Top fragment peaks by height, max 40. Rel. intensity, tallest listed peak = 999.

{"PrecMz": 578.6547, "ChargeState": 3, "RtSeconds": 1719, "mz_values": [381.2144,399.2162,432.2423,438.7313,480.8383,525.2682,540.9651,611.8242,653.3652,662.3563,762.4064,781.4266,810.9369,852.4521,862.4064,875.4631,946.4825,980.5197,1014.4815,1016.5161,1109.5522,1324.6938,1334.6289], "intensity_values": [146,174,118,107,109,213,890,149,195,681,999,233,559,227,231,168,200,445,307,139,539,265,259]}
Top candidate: IPTVTIEQAQKNYTK (high)
Molecular formula: C77H128N20O25
Calculated monoisotopic mass: 1732.9359 Da
Precursor error: +3.6 ppm
Matched intensity: 58%
Backbone bonds with an ion: 10 of 14
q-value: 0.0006
Neutral mass: 1732.942 Da
Stretches of unproven order: T3-T5, Y13-K15
Peak labels:
525.2682 → y4
611.8242 → y10++
653.3652 → y5
662.3563 → b12++
762.4064 → y13++
781.4266 → y6
810.9369 → y14++
852.4521 → y7
980.5197 → y8
1109.5522 → y9

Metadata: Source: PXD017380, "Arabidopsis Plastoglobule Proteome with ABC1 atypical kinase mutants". Taxonomy: Arabidopsis thaliana. Experimental condition: strain: Col-0; time: 2.5 weeks growth; medium: soil, 16 hour photoperiod. The protease used was trypsin. Spectra were acquired on Q Exactive.